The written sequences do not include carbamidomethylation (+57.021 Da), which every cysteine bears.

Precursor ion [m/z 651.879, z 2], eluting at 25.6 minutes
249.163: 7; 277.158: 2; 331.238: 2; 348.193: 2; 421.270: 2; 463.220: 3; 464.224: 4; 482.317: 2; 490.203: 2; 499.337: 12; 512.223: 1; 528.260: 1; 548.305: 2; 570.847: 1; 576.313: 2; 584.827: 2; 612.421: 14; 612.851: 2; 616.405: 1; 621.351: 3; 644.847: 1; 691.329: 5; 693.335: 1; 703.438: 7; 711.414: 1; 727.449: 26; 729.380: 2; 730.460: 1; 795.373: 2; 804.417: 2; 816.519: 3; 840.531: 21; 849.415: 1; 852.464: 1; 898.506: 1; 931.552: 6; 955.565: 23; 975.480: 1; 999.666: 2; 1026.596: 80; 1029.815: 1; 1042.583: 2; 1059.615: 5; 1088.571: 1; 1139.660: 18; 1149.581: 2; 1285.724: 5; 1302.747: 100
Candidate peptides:
* YIADLDIPVKR | near certain
Explained intensity: 76%; Bond coverage: 6 of 10; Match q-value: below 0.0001; Order not shown by the fragments: Y1-I2, P8-R11
Peak identities: 499.337 [y4] | 612.421 [y5 +I] | 727.449 [y6 +D] | 840.531 [y7 +L] | 955.565 [y8 +D] | 1026.596 [y9 +A] | 277.158 [b2 +YI] | 348.193 [b3 +A] | 463.220 [b4 +D] | 691.329 [b6 +LD] | 804.417 [b7 +I] | 249.163 [a2] | 1302.747 [precursor]

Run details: Sample origin: Phytophthora nicotianae. enzyme=trypsin. The data come from timsTOF Pro.